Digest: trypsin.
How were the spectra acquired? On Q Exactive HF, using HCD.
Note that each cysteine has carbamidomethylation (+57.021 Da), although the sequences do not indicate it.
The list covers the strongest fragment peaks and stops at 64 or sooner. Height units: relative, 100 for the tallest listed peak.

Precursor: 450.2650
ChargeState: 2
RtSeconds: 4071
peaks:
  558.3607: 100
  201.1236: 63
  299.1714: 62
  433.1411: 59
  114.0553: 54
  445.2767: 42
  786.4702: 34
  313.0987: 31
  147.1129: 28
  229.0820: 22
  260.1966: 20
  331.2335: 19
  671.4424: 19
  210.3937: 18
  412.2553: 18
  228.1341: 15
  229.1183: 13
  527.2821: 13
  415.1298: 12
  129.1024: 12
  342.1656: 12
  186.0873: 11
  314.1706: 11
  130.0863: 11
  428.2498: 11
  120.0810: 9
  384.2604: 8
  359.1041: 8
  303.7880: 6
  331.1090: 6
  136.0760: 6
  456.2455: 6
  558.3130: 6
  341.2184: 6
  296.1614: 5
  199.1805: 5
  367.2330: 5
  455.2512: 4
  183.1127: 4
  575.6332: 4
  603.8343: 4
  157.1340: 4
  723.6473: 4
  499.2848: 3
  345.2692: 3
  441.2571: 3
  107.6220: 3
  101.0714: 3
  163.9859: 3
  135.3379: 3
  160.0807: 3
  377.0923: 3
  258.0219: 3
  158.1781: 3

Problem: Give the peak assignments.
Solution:
- 147.1129: y1 +K
- 260.1966: y2 +I
- 331.2335: y3 +A
- 445.2767: y4 +N
- 558.3607: y5 +I
- 671.4424: y6 +I
- 786.4702: y7 +D
- 114.0553: b1 +(ac)-A
- 229.0820: b2 +D
- 342.1656: b3 +I
- 455.2512: b4 +I
- 129.1024: y1-H2O
- 130.0863: y1-NH3
- 428.2498: y4-NH3
- 314.1706: a3
- 441.2571: precursor-H2O++
- 186.0873: int(NA)
- 201.1236: int(DI-CO)
- 228.1341: int(IN)
- 229.1183: int(DI)
- 299.1714: int(INA)
- 341.2184: int(IIN)
- 412.2553: int(IINA)
- 456.2455: int(DIIN)

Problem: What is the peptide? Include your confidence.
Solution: {"(ac)-ADIINAIK": 0.99}

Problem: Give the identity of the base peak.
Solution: Identity of m/z 558.3607: y5 - the last 5 residues (INAIK), charge 1+.

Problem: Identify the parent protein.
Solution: Myotrophin-like (LOC116307124, A0A6P8J7R4, Actinia tenebrosa), residues 2 to 9.